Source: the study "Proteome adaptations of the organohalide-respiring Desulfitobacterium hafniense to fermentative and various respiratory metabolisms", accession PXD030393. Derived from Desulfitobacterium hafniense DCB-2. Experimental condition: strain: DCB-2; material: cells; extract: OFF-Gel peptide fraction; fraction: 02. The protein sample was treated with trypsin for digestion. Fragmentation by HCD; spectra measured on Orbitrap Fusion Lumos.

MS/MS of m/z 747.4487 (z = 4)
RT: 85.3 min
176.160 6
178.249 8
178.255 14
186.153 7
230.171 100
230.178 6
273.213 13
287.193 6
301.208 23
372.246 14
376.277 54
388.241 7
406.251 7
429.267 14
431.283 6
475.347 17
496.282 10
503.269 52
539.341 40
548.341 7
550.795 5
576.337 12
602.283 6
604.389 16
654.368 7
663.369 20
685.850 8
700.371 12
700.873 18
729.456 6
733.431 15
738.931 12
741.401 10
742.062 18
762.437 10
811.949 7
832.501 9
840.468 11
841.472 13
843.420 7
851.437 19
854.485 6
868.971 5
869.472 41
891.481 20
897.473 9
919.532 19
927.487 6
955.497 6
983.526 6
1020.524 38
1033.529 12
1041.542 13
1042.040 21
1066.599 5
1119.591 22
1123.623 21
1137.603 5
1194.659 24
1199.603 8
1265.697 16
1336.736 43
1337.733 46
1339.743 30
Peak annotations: 376.277 [y_1] | 230.171 [tag ion]
Peptide candidates:
1. [+229.1629]-LK[+229.1629]DGAGVTATELDIAENPK[+229.1629]K[+229.1629] 60%